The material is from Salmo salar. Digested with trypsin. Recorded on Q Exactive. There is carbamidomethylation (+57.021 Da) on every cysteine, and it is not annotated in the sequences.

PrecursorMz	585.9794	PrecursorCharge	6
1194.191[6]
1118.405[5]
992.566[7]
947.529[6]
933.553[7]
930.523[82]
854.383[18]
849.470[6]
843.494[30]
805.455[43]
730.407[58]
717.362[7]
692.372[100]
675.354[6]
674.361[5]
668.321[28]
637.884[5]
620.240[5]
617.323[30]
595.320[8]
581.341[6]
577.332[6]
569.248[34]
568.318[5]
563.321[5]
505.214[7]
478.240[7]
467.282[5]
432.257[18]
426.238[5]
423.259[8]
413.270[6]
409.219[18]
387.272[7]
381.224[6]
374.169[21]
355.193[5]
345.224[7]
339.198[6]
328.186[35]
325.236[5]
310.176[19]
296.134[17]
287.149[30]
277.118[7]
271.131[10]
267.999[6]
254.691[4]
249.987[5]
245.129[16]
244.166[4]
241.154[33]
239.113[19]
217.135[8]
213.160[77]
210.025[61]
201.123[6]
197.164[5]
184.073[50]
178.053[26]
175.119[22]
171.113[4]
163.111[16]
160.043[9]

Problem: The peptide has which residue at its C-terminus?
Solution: That is arginine (R).

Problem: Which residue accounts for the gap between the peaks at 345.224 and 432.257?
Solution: The separation is 87.033, consistent with serine (S) at residue mass 87.032.

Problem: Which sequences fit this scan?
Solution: THGICVADPFEM[+15.9949]IVLKDFFIDLKLPYSAVR [0.90]

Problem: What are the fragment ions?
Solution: y1 = 175.119; b2 = 239.113; b3 = 296.134; y3 = 345.224; PFE internal = 374.169; a4 = 381.224; b4 = 409.219; y4 = 432.257; y8²⁺ = 467.282; b5 = 569.248; y10²⁺ = 581.341; y5 = 595.320; y11²⁺ = 637.884; b6 = 668.321; y6-H2O = 674.361; y6-NH3 = 675.354; y6 = 692.372; y7 = 805.455; b8 = 854.383; y8 = 933.553

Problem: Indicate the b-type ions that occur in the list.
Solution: b2, b3, b4, b5, b6 and b8.

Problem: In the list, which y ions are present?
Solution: y1, y3, y4, y5, y6, y7, y8, y10 and y11.

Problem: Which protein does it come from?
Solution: Complement C3 (LOC106605128, A0ABM3ETF7), residues 817 to 846.

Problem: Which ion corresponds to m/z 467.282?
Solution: m/z 467.282 is assigned as y8²⁺, that is, the last 8 residues (KLPYSAVR), charge 2+.